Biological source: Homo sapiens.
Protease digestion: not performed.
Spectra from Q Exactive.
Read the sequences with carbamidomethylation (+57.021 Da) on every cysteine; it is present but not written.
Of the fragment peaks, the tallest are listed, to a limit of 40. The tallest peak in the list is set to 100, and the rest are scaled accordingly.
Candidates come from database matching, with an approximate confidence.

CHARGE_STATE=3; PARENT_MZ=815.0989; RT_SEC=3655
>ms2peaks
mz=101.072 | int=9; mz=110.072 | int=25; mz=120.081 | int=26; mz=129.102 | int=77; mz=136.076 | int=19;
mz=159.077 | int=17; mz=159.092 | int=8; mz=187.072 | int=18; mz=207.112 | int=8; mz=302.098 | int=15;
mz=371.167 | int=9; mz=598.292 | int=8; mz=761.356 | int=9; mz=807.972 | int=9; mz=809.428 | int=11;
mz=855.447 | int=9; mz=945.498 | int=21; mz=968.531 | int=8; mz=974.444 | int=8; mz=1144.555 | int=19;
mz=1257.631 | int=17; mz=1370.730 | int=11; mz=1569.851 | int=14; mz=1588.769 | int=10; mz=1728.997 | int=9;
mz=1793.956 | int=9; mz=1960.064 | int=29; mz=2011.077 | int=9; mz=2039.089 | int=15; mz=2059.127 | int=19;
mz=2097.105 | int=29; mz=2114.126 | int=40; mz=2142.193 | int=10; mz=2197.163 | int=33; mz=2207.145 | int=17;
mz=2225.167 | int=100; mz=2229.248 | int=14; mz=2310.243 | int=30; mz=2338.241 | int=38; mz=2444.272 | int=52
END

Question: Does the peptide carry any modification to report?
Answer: None to report.

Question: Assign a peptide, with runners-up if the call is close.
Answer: DADSSIEKQVALLKALYGHGQIS
Confidence in the match: firm

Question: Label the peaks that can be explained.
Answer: y6 598.292, y7 761.356, y20 2142.193, b2 187.072, b3 302.098, b9 974.444, b11 1144.555, b12 1257.631, b13 1370.730, b15 1569.851, b20 2097.105, b21 2225.167, b22 2338.241, y22-H2O 2310.243, b21-H2O 2207.145, a2 159.077, a21 2197.163, precursor-NH3+++ 809.428, Imm-Q 101.072, Imm-H 110.072, Imm-Y 136.076

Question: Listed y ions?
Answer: y6, y7 and y20.

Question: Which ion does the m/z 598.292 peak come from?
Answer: m/z: 598.292 | Ion: y6 | Description: the last 6 residues (GHGQIS), charge 1+